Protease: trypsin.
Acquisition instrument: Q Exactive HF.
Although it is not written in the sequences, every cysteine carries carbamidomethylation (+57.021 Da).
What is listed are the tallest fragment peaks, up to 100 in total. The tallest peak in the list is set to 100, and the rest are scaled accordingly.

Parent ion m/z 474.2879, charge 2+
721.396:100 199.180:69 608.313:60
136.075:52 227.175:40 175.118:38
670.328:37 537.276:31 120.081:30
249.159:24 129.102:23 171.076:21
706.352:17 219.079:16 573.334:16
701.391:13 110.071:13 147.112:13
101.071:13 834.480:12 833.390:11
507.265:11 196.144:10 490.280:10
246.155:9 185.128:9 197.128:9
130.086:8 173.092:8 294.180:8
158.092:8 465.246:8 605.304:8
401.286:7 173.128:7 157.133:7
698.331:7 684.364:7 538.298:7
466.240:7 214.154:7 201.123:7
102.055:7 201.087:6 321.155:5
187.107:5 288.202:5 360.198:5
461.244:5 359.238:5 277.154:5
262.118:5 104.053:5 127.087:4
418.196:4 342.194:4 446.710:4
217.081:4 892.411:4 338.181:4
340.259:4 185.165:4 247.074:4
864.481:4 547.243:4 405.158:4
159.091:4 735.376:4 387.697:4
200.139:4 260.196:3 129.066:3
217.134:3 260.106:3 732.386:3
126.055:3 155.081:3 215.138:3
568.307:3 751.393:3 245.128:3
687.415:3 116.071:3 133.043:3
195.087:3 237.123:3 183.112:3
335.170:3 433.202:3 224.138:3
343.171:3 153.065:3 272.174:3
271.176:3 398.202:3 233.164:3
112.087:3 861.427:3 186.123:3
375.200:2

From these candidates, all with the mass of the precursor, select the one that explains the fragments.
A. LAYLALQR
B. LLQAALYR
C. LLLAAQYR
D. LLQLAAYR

LLLAAQYR, labeled C. b and y ion matches: 3 for A, 5 for B, 9 for C and 5 for D.

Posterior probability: 99%
Ion assignments: {"721.40": "y6", "199.18": "a2", "608.31": "y5", "136.08": "Imm-Y", "227.18": "b2", "175.12": "y1", "537.28": "y4", "101.07": "Imm-Q", "834.48": "y7", "185.13": "internal LA", "158.09": "y1-NH3", "157.13": "internal LA-CO", "466.24": "y3", "321.16": "y2-NH3", "338.18": "y2", "340.26": "b3", "112.09": "Imm-R-NH3"}